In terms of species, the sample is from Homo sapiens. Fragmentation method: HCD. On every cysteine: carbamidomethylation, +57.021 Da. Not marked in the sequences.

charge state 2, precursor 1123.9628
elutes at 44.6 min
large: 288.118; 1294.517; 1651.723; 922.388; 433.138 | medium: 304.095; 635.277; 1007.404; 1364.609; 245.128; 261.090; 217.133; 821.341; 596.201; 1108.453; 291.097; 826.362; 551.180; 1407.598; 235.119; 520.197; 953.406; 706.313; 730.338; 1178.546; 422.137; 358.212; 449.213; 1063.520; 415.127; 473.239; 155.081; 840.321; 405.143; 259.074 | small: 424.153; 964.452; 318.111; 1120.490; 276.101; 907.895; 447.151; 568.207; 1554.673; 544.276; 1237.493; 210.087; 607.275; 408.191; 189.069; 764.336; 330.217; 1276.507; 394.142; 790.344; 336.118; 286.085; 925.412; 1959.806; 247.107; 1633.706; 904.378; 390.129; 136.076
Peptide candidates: {"DGMEYPFIGEGEPHVDGEPGD": 0.99}
Modified residues: none
Elemental formula: C97H135N23O37S
Calculated mass: 2245.9110 Da
Error: +0.0 ppm
Matched intensity: 72%
Protein: DnaJ homolog subfamily B member 11 (DNAJB11, Q9UBS4)
Peak annotations: y3+ at 288.118 | y13+ at 1294.517 | y16+ at 1651.723 | y9+ at 922.388 | b4+ at 433.138 | b3+ at 304.095 | internal PHVDGE at 635.277 | internal PF at 245.128 | internal ME at 261.090 | internal PF-CO at 217.133 | b5+ at 596.201 | y11+ at 1108.453 | y16++ at 826.362 | y14+ at 1407.598 | internal PH at 235.119 | b8+ at 953.406 | internal PFI at 358.212 | internal PHVD at 449.213 | b4-H2O+ at 415.127 | internal PG at 155.081 | b7+ at 840.321 | a4+ at 405.143 | internal MEY at 424.153 | internal GME at 318.111 | a3+ at 276.101 | y17++ at 907.895 | a5+ at 568.207 | y15+ at 1554.673 | internal PFIGE at 544.276 | y12+ at 1237.493 | internal YPF at 408.191 | internal GM at 189.069 | y13-H2O+ at 1276.507 | b3-H2O+ at 286.085 | a8+ at 925.412 | b18+ at 1959.806 | y16-H2O+ at 1633.706 | y9-H2O+ at 904.378 | immonium Y at 136.076